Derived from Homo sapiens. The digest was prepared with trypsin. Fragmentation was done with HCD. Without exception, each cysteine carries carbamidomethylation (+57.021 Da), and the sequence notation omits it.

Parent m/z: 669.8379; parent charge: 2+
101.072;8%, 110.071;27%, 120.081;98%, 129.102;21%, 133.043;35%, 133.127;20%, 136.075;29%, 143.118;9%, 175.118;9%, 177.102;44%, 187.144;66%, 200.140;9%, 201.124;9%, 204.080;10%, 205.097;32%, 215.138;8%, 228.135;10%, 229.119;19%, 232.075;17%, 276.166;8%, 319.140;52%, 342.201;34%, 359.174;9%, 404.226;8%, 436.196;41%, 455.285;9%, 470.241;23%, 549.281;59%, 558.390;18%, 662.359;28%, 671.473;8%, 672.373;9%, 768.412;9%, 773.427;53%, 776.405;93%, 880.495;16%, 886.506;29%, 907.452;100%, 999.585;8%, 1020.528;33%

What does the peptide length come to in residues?
It contains 11 residues.

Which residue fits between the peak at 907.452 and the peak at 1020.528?
Here the gap is 113.076, a match for leucine or isoleucine (L/I) with its residue mass of 113.084.

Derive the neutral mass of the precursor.
Neutral mass = 2 × (m/z − 1.00728) = 1337.661 Da.

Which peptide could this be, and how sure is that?
1) GFNLMNIICTR | 99%

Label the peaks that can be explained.
907.452  y7
120.081  imm. F
776.405  y6
549.281  y4
319.140  b3
177.102  a2
436.196  y3
133.043  imm. C(cam)
1020.528  y8
205.097  b2
662.359  y5
228.135  NL internal
175.118  y1
200.140  NL-CO internal
359.174  NLM internal
276.166  y2

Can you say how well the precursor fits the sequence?
A theoretical m/z of 669.8365 puts the error at +2.1 ppm.

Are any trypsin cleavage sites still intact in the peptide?
None.

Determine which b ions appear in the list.
b2 and b3.